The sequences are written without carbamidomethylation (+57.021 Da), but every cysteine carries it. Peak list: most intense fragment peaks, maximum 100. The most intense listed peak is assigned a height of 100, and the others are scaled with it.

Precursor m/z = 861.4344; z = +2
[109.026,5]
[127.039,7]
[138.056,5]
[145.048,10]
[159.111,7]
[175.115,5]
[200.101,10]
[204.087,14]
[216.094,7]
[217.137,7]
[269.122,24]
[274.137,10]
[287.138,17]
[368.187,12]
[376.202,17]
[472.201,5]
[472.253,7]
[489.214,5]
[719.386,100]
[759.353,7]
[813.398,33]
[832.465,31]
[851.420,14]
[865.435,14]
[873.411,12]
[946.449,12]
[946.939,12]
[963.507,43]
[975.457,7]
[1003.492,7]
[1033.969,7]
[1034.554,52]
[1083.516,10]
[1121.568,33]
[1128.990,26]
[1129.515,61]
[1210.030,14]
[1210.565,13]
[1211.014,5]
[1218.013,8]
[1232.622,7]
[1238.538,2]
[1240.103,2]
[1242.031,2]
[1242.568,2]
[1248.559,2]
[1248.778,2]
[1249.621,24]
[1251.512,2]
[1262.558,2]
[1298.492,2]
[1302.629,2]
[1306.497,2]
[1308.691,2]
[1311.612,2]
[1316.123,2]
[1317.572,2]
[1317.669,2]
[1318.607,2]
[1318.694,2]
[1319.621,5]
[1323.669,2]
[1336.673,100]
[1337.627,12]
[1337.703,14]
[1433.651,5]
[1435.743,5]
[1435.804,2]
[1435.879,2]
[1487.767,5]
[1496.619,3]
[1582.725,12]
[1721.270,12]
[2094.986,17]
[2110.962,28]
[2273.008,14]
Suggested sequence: AQSVSQSAMLPFVSNR
ID confidence: very strong
Modifications: none; Chemical formula: C73H120N22O24S; Monoisotopic mass: 1720.8567 Da; Mass error: -1.4 ppm; Bonds covered: 9 of 15; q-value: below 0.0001; Precursor neutral mass: 1720.854 Da
Identified fragments:
* 200.101 = b2
* 269.122 = b3-H2O
* 287.138 = b3
* 368.187 = b4-H2O
* 719.386 = y6
* 759.353 = b8
* 832.465 = y7
* 963.507 = y8
* 1003.492 = b10
* 1034.554 = y9
* 1083.516 = b11-NH3
* 1121.568 = y10
* 1232.622 = y11-NH3
* 1249.621 = y11
* 1319.621 = y12-NH3
* 1336.673 = y12
* 1435.743 = y13

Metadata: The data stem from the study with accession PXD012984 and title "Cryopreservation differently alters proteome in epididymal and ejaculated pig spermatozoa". Species of origin: Sus scrofa domesticus. The study compares the proteome of fresh and frozen-thawed boar spermatozoa taken from the cauda epididymis and from the ejaculate of the same boars, which differ in how well they survive freezing. Four sperm sources (fresh and frozen-thawed, epididymal and ejaculated) were quantified by SWATH with three technical replicates each. Sperm pellets extracted in urea/thiourea/CHAPS buffer, cleaned by 1D SDS-PAGE, in-gel trypsin digestion; nanoLC C18 180 min gradient on TripleTOF 5600, data-dependent acquisition for the spectral library and SWATH for quantification. Recorded for this sample: material: spermatozoa. Protein cleavage by trypsin. Data were collected on TripleTOF 5600.